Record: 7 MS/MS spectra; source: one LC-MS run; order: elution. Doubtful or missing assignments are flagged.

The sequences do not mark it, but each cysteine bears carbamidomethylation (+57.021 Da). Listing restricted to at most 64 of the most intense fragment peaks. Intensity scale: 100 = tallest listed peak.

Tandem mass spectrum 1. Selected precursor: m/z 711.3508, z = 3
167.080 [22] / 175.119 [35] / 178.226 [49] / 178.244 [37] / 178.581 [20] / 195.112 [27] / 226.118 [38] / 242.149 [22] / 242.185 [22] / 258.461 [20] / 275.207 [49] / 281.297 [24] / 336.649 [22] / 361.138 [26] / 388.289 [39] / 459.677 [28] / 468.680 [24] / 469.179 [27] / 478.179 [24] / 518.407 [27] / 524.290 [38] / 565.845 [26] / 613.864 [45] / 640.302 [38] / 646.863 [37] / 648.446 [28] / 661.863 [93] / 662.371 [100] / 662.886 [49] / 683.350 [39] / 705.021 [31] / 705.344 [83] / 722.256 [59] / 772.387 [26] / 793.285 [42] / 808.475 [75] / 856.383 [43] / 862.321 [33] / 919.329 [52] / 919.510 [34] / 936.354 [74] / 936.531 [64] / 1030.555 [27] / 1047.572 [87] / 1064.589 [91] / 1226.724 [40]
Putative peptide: QRSS(+79.97)EAASGIQQCLFLKK via the M+1 peak
Confidence in the match: 50%
Close rivals: QRS(+79.97)SEAASGIQQCLFLKK via the M+1 peak 30%; QRSSEAAS(+79.97)GIQQCLFLKK via the M+1 peak 10%
Labelled peaks for the leading candidate:
ion	m/z
y2	275.207
y3	388.289
y5	648.446
y6	808.475
y7	936.531
y8	1064.589
y7-NH3	919.510
y8-NH3	1047.572
y8-NH3++	524.290
b6-NH3	722.256
b6-H2O++	361.138
b7-NH3	793.285
b9-H3PO4	856.383
b9-H2O	936.354
b9-H2O++	468.680
b9-NH3++	469.179
precursor-H2O+++	705.021
precursor-NH3+++	705.344
IQ internal	242.149
LK internal	242.185

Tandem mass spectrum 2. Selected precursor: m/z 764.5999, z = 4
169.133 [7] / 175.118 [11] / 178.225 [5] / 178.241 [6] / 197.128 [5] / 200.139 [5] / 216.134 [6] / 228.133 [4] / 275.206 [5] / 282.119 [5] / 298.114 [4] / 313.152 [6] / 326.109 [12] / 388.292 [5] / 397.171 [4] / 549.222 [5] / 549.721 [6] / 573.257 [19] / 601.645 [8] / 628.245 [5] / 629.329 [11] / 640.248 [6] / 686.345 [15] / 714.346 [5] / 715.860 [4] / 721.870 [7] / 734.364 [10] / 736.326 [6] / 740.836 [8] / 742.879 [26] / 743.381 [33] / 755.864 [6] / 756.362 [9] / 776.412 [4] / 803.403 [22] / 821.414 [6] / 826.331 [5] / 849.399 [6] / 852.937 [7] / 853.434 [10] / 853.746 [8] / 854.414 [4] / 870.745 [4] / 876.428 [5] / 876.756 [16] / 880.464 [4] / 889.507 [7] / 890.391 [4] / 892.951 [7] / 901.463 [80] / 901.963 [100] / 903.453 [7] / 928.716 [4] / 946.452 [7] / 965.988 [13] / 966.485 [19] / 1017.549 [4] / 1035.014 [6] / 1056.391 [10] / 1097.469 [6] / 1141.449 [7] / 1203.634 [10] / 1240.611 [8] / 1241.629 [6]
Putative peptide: N(+0.98)S(+79.97)KSPTEYHEPVYANPFCRPVTPQR
Confidence in the match: 85%
Chemical formula: C131H196N37O44PS | Monoisotopic mass: 3054.3695 Da | Intensity explained: 47% | Stretches of unproven order: N1-P5, T6-H9, P16-Q24
Labelled peaks:
ion	m/z
y1	175.118
y10++	629.329
y11++	686.345
y12++	721.870
y13++	803.403
y14++	852.937
y15++	901.463
y16++	965.988
b5++	298.114
y10-NH3	1240.611
y15-NH3++	892.951
b3-H3PO4	313.152
b8-H3PO4	890.391
y14++ iso1	853.434
y15++ iso1	901.963
y16++ iso1	966.485

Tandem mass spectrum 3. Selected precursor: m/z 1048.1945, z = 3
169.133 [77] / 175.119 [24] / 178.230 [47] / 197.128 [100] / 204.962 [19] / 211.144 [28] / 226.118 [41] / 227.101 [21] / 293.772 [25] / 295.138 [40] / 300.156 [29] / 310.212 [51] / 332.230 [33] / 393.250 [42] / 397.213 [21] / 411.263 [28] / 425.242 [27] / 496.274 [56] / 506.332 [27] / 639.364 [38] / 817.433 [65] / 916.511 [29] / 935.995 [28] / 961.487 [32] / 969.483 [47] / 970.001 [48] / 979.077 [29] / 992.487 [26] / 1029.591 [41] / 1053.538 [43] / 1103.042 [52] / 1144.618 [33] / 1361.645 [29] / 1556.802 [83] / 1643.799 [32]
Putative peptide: ADLPVITIDPASPQS(+79.97)PESVDLVNEELKGK via the M+1 peak
Confidence in the match: 55%
Close rivals: ADLPVITIDPAS(+79.97)PQSPESVDLVNEELKGK via the M+1 peak 35%
Labelled peaks for the leading candidate:
ion	m/z
y3	332.230
y7	817.433
y8	916.511
y9	1029.591
y10	1144.618
y14	1556.802
b3	300.156
b4	397.213
b5	496.274
y18-H3PO4++	969.483
y20-H3PO4++	1053.538
LPV internal	310.212
PVIT internal	411.263
DLPV internal	425.242

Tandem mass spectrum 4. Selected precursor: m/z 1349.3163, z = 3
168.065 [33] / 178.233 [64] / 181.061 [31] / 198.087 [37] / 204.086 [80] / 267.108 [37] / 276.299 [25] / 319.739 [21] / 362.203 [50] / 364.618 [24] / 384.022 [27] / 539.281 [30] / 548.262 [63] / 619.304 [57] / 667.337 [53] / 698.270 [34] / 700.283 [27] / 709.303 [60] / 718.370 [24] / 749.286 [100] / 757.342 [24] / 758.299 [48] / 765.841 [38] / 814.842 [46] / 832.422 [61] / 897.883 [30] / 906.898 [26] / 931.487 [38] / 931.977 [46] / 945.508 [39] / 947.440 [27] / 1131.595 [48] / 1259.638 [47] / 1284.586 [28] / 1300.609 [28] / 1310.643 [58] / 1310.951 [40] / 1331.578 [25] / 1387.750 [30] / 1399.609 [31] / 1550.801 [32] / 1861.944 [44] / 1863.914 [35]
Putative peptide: EHS(+79.97)NEHVTESVADLLALEEPVDYKQSVLNVAGETGGK via the M+1 peak
Confidence in the match: 50%
Close rivals: EHSNEHVT(+79.97)ESVADLLALEEPVDYKQSVLNVAGETGGK via the M+1 peak 20%; EHSNEHVTES(+79.97)VADLLALEEPVDYKQSVLNVAGETGGK via the M+1 peak 15%
Labelled peaks for the leading candidate:
ion	m/z
y4	362.203
y6	548.262
y7	619.304
y8	718.370
y9	832.422
y10	945.508
y12	1131.595
y13	1259.638
y14	1387.750
y15	1550.801
y18	1861.944
y18++	931.487
b2	267.108
b13++	758.299
b14++	814.842
b16++	906.898
b13-H3PO4++	709.303
b13-H2O++	749.286
b14-H3PO4++	765.841
b16-H2O++	897.883

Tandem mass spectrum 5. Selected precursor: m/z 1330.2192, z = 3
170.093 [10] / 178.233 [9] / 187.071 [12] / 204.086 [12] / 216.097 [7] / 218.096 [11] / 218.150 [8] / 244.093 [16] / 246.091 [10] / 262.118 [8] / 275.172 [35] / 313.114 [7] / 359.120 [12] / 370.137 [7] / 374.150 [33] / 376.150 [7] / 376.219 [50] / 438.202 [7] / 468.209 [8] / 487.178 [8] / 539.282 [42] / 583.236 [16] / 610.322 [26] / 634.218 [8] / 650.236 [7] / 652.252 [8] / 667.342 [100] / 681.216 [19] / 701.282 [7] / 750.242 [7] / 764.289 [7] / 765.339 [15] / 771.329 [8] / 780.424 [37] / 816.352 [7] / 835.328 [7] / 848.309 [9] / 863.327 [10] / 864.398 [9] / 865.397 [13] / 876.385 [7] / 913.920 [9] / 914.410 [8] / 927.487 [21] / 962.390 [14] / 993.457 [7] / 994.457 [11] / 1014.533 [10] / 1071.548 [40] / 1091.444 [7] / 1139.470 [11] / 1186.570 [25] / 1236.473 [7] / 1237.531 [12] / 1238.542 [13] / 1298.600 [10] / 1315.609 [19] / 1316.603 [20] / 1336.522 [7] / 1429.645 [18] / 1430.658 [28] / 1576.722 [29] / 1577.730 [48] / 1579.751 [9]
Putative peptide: NMQPTES(+79.97)ADS(+79.97)LVEYGEGDQSIFNEDGSFIGAYTGAK via the M+1 peak
Confidence in the match: 35%
Close rivals: NMQPTES(+79.97)ADSLVEYGEGDQS(+79.97)IFNEDGSFIGAYTGAK via the M+1 peak 15%; NMQPTESADS(+79.97)LVEYGEGDQS(+79.97)IFNEDGSFIGAYTGAK via the M+1 peak 10%; NMQPT(+79.97)ESADS(+79.97)LVEYGEGDQSIFNEDGSFIGAYTGAK via the M+1 peak 10%
Labelled peaks for the leading candidate:
ion	m/z
y2	218.150
y3	275.172
y4	376.219
y5	539.282
y6	610.322
y7	667.342
y8	780.424
y9	927.487
y10	1014.533
y11	1071.548
y12	1186.570
y13	1315.609
y14	1429.645
y15	1576.722
b2	246.091
b3	374.150
y13-NH3	1298.600
b11-H3PO4	1236.473
a2	218.096
AD internal	187.071
QS internal	216.097
DQ internal	244.093
FN internal	262.118
NED internal	359.120
PTES(+79.97)AD internal	681.216
y13 iso1	1316.603
y14 iso1	1430.658
y15 iso1	1577.730

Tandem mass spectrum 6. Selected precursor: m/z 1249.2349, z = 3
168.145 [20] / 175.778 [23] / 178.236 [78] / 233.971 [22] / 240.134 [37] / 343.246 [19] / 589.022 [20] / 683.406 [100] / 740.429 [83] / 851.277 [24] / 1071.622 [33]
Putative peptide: ASLNPFDEDDLSS(+79.97)PTEGAIS(+79.97)PAAVEAFLGPPAAVTK via the M+1 peak
Confidence in the match: 30%
Close rivals: ASLNPFDEDDLS(+79.97)SPTEGAIS(+79.97)PAAVEAFLGPPAAVTK via the M+1 peak 10%; AS(+79.97)LNPFDEDDLSSPTEGAIS(+79.97)PAAVEAFLGPPAAVTK via the M+1 peak 5%
Labelled peaks for the leading candidate:
ion	m/z
y7	683.406
y8	740.429
y11	1071.622
PAA internal	240.134

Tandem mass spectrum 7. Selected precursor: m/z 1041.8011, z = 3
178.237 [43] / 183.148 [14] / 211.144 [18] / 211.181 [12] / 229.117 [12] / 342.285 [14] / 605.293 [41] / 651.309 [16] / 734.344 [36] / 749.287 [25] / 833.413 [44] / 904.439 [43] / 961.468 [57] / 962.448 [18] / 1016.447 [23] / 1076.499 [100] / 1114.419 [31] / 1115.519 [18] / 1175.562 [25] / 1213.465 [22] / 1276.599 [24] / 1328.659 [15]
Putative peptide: S(+79.97)PS(+79.97)QSSLPAVVVETFSATVN(+0.98)GAVEGSAGTGR
Confidence in the match: 90%
Chemical formula: C125H205N35O54P2 | Monoisotopic mass: 3122.3846 Da | Intensity explained: 78% | Stretches of unproven order: S1-V10, V11-A17, G25-R31
Labelled peaks:
ion	m/z
y7	605.293
y8	734.344
y9	833.413
y10	904.439
y11	961.468
y12	1076.499
y13	1175.562
y14	1276.599
b10	1114.419
b7-H3PO4	749.287
b10-H3PO4	1016.447
b11-H3PO4	1115.519
LP-CO internal	183.148
LP internal	211.144
VE internal	229.117

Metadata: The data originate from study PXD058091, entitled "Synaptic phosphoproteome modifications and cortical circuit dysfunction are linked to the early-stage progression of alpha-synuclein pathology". The sample originates from Mus musculus. Conditions of this sample: strain: C57; material: sensorimotor cortex homogenate; treatment: alpha-synuclein preformed fibrils; time: 3 months post-injection; extract: phosphopeptide enrichment (PolyMAC). Digest: trypsin. The mass spectrometer used was Orbitrap Fusion Lumos, with HCD as the fragmentation method.